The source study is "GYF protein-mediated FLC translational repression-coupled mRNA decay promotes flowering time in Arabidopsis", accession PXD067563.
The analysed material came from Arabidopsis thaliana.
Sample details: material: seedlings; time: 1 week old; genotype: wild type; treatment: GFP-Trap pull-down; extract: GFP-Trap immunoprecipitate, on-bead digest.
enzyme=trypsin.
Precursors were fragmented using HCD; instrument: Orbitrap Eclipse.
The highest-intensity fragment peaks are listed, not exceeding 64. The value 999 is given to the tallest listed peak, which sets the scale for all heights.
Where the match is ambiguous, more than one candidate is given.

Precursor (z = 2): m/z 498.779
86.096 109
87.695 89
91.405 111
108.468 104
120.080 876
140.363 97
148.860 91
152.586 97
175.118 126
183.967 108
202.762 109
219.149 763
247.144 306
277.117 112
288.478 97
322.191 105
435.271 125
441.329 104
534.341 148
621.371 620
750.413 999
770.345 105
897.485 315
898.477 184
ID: VFESVLFR
Probability correct: 0.99
Other possibilities: n/a
Molecular formula: C48H73N11O12
Explained intensity: 78%
Cleavages seen: 7 of 7
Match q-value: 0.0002
Residues whose order the peaks leave open: none
Identified fragments: immonium L/I 86.096, immonium F 120.080, y1 175.118, a2 219.149, b2 247.144, FE internal 277.117, y2 322.191, y3 435.271, y4 534.341, y5 621.371, y6 750.413, y7 897.485